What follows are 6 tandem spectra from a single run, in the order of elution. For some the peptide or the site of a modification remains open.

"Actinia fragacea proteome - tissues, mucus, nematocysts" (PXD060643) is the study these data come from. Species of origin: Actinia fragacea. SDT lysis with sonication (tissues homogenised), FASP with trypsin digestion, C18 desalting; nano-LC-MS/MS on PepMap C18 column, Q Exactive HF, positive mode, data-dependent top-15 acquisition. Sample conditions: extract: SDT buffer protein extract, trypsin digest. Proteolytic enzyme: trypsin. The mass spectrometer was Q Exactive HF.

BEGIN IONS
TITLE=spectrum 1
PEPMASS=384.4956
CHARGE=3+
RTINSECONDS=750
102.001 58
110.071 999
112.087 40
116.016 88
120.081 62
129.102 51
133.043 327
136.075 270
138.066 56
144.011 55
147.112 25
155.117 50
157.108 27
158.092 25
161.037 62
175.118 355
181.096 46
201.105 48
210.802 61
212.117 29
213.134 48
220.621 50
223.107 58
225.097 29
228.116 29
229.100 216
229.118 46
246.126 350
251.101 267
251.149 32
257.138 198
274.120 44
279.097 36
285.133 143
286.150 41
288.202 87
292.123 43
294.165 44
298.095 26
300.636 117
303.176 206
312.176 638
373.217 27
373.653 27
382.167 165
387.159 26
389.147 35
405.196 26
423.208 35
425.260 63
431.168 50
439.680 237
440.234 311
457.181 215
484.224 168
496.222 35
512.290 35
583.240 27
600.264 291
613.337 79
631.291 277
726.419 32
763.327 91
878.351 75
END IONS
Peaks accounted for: no ion series assigned
Assignment: not identified

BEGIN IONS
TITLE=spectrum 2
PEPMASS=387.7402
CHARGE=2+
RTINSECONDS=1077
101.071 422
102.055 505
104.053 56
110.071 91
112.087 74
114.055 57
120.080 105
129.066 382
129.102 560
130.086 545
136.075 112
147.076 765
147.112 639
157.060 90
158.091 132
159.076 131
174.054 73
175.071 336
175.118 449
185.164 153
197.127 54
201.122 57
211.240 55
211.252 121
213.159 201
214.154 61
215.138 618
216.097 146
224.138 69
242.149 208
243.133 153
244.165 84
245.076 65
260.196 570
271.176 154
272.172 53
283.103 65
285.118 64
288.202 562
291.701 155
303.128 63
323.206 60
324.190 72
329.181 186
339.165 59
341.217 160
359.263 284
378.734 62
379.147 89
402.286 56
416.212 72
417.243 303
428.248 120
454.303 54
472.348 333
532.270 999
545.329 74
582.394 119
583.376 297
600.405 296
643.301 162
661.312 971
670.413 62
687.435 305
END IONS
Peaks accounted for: {"y1": 147.11, "y2": 260.20, "y3": 359.26, "y4": 472.35, "y5": 600.41, "y6": 687.44, "b2": 175.07, "b3": 303.13, "b4": 416.21, "y1-H2O": 129.10, "y1-NH3": 130.09, "y5-NH3": 583.38, "y6-NH3": 670.41, "b2-H2O": 157.06, "b3-H2O": 285.12, "a2": 147.08, "p-H2O++": 378.73, "internal SQL": 329.18, "internal QLV": 341.22, "internal SQLV": 428.25, "internal QLVI": 454.30, "immonium Q": 101.07}
Assignment: SSQLVIK
Reliability: high
Monoisotopic mass: 773.4647 Da
Explained intensity: 43%
Cleavages seen: 6 of 6

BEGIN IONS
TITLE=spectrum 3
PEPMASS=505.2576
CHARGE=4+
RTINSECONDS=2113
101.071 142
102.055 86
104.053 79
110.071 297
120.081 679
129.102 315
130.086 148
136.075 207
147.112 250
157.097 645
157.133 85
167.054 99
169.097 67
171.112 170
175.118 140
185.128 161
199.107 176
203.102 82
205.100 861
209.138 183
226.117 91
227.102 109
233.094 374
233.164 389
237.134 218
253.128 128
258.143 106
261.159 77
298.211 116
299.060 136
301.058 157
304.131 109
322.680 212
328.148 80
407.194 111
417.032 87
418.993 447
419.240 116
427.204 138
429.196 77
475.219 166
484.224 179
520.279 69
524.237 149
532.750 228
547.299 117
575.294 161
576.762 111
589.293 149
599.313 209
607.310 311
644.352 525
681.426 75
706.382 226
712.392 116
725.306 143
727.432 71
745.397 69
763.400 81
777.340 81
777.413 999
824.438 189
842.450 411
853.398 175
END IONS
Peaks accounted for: no ion series assigned
Assignment: no peptide assigned
Part of the spectrum fits: HVETEEKNPLPTPQMLR, 4+, precursor 505.51. Ions: y1 175.12, b2 237.13, y3 419.24, y4 547.30, y5 644.35, b6 725.31, y7 842.45

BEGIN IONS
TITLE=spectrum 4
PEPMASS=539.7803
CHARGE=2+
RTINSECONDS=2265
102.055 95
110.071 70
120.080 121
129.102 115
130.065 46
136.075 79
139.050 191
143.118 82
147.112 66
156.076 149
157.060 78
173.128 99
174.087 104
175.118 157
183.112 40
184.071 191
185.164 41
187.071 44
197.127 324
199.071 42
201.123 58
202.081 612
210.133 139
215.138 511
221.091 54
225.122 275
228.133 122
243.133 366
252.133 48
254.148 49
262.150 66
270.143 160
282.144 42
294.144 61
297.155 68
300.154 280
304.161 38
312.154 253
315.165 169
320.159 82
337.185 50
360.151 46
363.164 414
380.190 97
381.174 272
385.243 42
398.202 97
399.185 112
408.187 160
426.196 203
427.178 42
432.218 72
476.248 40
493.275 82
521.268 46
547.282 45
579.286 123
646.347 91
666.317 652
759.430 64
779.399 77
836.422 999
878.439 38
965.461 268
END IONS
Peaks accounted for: no ion series assigned
Assignment: unassigned

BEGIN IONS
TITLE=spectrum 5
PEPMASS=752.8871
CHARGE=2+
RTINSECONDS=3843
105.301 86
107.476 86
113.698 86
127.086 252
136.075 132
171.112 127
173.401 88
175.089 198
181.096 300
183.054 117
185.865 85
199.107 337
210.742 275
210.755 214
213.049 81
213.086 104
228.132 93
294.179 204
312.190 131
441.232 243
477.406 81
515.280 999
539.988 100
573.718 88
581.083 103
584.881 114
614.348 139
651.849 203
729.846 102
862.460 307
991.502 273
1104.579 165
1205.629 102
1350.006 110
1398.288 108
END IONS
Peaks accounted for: no ion series assigned
Assignment: unidentified

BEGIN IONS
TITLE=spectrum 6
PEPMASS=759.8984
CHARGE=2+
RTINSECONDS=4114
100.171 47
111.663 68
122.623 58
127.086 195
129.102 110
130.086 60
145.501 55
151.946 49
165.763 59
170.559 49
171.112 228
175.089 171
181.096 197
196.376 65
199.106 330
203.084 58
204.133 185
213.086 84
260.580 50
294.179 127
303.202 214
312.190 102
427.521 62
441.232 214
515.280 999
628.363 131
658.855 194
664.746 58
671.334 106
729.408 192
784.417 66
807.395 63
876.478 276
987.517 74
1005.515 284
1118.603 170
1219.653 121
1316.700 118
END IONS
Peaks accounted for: no ion series assigned
Assignment: no peptide assigned